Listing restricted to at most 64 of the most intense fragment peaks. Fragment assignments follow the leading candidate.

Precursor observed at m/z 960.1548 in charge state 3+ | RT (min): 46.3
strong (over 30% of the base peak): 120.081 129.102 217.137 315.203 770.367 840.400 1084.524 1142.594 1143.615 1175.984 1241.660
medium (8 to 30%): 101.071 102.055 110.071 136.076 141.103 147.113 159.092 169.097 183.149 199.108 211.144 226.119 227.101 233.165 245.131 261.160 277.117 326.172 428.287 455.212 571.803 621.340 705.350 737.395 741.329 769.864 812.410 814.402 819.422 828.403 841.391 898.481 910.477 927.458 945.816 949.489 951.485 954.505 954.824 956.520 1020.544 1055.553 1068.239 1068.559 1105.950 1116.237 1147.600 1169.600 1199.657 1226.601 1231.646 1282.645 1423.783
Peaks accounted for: y1 147.113; y3 315.203; y4 428.287; y8 956.520; y9 1142.594; y9++ 571.803; y10 1241.660; y10++ 621.340; b2 277.117; b6 741.329; b7 840.400; b9 1084.524; b12++ 705.350; b13++ 769.864; b21++ 1282.645; y1-H2O 129.102; a7 812.410; internal PLD 326.172; internal PLDE 455.212; immonium Q 101.071; immonium E 102.055; immonium H 110.071; immonium F 120.081; immonium Y 136.076; immonium W 159.092; b13++ iso1 770.367
Sequences that fit: {"FEAQQHVPFPLDEVVWDYHLLPAK": "99%"}
PTMs: none
Formula: C138H196N32O36
Matched intensity: 53%
Bonds covered: 12 of 23
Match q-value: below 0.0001
Protein's organism: Akkermansia muciniphila
Residues whose order the peaks leave open: F1-E2, A3-H6, P8-F9, P10-D12, D17-L20, P22-A23

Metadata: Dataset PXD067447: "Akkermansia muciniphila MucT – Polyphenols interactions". The sample analysed here came from Akkermansia muciniphila ATCC BAA-835. The proteins were cleaved with trypsin. Mass spectrometer: Orbitrap Exploris 480. Fragmentation method: HCD.